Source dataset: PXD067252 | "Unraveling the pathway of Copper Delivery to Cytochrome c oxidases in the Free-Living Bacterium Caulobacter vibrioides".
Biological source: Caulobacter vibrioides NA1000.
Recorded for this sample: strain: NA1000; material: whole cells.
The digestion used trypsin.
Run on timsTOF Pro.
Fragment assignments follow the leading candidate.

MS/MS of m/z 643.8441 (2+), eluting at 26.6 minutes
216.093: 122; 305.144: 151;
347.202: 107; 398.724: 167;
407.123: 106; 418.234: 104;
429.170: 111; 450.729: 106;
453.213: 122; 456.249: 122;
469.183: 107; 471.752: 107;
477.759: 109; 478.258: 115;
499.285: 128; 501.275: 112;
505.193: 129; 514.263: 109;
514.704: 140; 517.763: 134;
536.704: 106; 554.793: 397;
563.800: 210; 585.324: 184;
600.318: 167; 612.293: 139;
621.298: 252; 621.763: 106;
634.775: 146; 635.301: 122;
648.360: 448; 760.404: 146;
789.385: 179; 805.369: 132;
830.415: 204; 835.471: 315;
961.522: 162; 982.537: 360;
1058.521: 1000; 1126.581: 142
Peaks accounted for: 305.14 is y4; 499.29 is b5; 835.47 is b9; 418.23 is b9(2+); 982.54 is b10; 1126.58 is b12; 563.80 is b12(2+); 554.79 is b12-H2O(2+)
First choice: TKPATPAPAFSGAA (very likely)
Mods: none; Theoretical neutral mass: 1285.6667 Da; Precursor error: +5.4 ppm; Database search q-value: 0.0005; Neutral mass: 1285.674 Da